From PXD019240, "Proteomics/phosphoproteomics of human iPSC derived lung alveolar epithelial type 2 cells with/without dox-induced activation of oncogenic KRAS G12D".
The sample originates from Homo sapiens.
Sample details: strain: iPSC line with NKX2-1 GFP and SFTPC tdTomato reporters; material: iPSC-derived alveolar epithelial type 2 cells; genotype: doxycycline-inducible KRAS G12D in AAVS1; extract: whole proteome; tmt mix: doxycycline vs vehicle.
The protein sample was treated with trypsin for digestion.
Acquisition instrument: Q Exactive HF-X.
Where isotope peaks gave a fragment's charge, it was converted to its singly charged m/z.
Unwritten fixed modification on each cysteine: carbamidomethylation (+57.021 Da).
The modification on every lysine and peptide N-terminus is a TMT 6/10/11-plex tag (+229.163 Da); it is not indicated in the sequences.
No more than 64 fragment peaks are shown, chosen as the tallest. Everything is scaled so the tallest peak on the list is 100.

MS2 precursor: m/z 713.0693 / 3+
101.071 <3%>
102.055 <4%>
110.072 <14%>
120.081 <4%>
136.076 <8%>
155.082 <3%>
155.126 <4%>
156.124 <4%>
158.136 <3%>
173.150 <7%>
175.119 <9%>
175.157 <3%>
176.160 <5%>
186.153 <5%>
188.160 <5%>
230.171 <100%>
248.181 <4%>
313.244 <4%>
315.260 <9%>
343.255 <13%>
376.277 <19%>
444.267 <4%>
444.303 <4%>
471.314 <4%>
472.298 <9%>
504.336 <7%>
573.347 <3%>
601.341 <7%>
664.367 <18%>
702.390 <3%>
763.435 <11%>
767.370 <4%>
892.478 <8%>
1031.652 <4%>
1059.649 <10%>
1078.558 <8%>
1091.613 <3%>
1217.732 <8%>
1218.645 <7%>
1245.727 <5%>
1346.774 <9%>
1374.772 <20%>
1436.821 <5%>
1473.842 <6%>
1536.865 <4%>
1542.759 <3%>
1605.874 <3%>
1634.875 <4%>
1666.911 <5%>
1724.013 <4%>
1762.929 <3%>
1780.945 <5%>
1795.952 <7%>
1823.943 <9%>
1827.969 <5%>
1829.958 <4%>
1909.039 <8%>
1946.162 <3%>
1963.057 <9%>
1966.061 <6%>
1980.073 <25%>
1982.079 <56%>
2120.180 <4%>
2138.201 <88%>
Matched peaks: 376.28 (y1), 504.34 (y2), 664.37 (y3), 763.44 (y4), 892.48 (y5), 1078.56 (y6), 1536.87 (y8), 343.26 (b1), 472.30 (b2), 601.34 (b3), 702.39 (b4), 1059.65 (b5), 1245.73 (b6), 1374.77 (b7), 1473.84 (b8), 315.26 (a1), 444.30 (a2), 573.35 (a3), 1031.65 (a5), 1217.73 (a6), 1346.77 (a7), 101.07 (imm(Q)), 102.06 (imm(E)), 230.17 (intact tag)
Candidate sequences:
* IEETKWEVCQK (0.50)
* LEETKWEVCQK (0.50)
The I/L forms fit the peaks equally well.
Measured neutral mass: 2136.186 Da